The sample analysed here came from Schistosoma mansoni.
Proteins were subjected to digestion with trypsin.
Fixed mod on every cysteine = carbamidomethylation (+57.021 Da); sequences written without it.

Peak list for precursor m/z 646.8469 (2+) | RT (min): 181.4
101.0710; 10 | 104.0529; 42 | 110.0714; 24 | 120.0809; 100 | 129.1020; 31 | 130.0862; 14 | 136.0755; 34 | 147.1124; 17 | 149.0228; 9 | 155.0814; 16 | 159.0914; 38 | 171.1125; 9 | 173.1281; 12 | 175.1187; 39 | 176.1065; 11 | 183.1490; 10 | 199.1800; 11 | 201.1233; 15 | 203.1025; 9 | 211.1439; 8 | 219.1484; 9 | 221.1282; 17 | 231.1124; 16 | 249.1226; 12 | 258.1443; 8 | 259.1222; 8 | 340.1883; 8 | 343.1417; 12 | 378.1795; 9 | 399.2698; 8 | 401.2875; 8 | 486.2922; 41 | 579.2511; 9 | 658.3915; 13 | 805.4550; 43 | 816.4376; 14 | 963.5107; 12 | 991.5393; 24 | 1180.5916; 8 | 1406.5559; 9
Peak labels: immonium Q 101.0710, immonium M 104.0529, immonium F 120.0809, immonium W 159.0914, b2 171.1125, y1 175.1187, y3 401.2875, y5 658.3915, y6 805.4550, y7 991.5393
Putative peptide: LGMWFQELLR 0.99
PTMs: none; Theoretical neutral mass: 1291.6747 Da; Precursor mass error: +3.5 ppm; Backbone bonds with an ion: 6 of 9; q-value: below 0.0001; Source protein: SPARC_Ca_bdg domain-containing protein (A0A3Q0KSU7); Location: 136-145; Neutral mass: 1291.679 Da; Order not fixed by the main ion series: L1-G2, Q6-E7